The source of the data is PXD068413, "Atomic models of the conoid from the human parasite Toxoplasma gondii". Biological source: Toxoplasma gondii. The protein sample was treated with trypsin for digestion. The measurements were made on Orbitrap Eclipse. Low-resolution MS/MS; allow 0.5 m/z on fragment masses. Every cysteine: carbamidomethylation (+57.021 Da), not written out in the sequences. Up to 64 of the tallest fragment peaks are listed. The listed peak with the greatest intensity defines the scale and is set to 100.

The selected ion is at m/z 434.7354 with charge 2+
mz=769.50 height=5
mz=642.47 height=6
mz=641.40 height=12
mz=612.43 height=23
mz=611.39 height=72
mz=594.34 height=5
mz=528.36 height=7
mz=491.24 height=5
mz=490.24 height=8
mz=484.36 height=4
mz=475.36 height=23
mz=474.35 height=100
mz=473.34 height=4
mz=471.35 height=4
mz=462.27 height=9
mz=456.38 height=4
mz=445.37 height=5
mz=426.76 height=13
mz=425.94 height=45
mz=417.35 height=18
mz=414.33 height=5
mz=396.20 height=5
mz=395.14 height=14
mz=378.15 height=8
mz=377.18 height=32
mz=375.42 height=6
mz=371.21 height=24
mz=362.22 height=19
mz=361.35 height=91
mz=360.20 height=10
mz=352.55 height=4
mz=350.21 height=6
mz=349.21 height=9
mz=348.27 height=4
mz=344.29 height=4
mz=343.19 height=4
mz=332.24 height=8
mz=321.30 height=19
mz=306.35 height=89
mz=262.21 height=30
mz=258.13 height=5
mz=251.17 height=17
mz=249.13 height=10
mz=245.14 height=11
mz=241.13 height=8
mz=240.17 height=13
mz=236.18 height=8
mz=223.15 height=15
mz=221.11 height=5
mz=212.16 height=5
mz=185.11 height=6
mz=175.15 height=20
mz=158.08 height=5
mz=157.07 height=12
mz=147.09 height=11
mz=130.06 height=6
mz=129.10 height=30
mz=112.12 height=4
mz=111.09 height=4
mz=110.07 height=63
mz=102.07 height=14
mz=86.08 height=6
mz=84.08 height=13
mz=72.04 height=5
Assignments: 175.15: y1 +R; 262.21: y2 +S; 361.35: y3 +V; 474.35: y4 +L; 611.39: y5 +H; 306.35: y5^2+; 258.13: b2 +EQ; 395.14: b3 +H; 157.07: y1-18; 245.14: y2-17; 343.19: y3-18; 344.29: y3-17; 456.38: y4-18; 594.34: y5-17; 240.17: b2-18; 377.18: b3-18; 490.24: b4-18; 102.07: a1; 425.94: precursor-18^2+; 72.04: imm. V; 86.08: imm. L/I; 110.07: imm. H; 362.22: y3 13C; 396.20: b3 13C; 475.36: y4 13C; 612.43: y5 13C
Proposed peptide: EQHLVSR
Confidence: near certain, 99%
Other possibilities: none
Monoisotopic mass: 867.4563 Da
Precursor mass error: -0.0 ppm
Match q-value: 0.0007
Protein match: Uncharacterized protein (TGME49_227000, S8F125)
Protein's organism: Toxoplasma gondii
Observed mass: 867.456 Da